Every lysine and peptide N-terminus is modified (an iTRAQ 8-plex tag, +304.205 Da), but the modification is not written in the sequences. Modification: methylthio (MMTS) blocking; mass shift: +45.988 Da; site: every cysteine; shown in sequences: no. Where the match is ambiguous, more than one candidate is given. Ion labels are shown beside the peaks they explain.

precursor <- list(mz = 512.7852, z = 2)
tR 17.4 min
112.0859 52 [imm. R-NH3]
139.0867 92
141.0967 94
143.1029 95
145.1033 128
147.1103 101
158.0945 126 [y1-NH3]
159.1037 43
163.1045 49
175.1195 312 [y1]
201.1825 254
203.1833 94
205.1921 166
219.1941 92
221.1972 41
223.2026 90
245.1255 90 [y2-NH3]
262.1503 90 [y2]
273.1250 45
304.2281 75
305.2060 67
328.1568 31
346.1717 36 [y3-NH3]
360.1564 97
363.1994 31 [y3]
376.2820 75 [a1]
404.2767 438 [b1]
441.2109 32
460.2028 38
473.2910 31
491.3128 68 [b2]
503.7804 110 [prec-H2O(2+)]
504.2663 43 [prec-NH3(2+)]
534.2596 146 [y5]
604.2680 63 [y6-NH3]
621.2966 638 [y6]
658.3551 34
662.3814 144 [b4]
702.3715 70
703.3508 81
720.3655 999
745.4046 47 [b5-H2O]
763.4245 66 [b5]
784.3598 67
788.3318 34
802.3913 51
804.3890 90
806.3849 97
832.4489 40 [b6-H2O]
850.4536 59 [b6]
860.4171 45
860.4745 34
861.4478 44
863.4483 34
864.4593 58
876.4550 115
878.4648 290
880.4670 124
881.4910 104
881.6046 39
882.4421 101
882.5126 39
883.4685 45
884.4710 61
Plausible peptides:
- VSGNTSR (strong)
Mods: only the fixed ones; Monoisotopic mass: 1023.5616 Da; Matched intensity: 38%; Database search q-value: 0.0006; Species: Homo sapiens; Order taken from the database: G3-N4

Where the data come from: The sample material stems from Homo sapiens. Sample conditions: strain: Calu-3; material: cells. Protease used: trypsin. Analysis was carried out on TripleTOF 5600.